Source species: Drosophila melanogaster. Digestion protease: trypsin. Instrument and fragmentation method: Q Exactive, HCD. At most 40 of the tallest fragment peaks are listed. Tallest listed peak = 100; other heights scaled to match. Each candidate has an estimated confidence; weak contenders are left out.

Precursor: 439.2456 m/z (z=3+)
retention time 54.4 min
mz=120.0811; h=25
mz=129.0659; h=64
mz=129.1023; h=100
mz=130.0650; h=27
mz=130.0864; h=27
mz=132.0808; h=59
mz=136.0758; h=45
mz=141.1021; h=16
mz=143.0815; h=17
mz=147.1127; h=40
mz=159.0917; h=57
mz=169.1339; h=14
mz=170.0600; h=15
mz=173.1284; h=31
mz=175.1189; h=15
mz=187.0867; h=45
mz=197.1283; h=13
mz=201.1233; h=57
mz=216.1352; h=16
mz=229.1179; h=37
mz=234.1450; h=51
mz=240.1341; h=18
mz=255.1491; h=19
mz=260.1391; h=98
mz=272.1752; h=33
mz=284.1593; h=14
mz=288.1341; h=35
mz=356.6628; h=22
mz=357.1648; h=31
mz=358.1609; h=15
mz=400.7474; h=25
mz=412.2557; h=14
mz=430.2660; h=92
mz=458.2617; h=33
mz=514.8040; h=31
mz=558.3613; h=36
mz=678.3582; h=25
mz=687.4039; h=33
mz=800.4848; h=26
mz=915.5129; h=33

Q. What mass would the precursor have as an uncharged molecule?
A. Using (m/z − 1.00728) × 3, the mass is 1314.715 Da.

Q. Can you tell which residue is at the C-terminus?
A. It is lysine (K).

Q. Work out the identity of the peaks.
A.
147.1127 y1 +K
234.1450 y2 +S
430.2660 y4 +PV
558.3613 y5 +K
687.4039 y6 +E
800.4848 y7 +L
400.7474 y7^2
915.5129 y8 +D
458.2617 y8^2
514.8040 y9^2 +L
288.1341 b2 +TW
129.1023 y1-18
130.0864 y1-17
216.1352 y2-18
412.2557 y4-18
260.1391 a2
169.1339 PV-28 internal
197.1283 PV internal
201.1233 LD-28 internal
229.1179 LD internal
284.1593 PVS internal
358.1609 DLE internal
159.0917 immonium W

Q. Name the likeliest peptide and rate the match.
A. {"TWLDLEKPVSK": 0.99}